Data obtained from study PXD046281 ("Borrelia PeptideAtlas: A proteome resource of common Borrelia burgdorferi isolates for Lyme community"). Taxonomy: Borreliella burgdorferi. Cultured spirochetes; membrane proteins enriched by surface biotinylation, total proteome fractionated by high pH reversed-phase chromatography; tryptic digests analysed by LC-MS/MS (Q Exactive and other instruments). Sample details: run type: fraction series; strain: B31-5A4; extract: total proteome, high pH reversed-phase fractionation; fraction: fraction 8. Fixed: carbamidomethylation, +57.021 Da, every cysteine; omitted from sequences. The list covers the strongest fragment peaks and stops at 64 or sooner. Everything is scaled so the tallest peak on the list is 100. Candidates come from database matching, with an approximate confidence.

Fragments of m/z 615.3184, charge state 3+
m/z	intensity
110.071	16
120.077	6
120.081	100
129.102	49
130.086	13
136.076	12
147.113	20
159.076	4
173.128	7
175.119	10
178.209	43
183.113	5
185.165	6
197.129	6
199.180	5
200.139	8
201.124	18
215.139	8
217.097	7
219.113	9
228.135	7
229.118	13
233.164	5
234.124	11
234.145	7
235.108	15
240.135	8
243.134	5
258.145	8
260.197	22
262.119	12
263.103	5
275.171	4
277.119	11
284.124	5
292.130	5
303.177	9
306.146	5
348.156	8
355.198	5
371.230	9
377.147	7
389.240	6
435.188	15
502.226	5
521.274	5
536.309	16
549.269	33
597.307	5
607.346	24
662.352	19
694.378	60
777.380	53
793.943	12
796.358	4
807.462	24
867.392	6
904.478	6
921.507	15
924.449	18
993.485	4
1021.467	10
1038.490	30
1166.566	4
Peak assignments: no assignments
Likeliest peptide: no reliable match
Observed mass: 1842.933 Da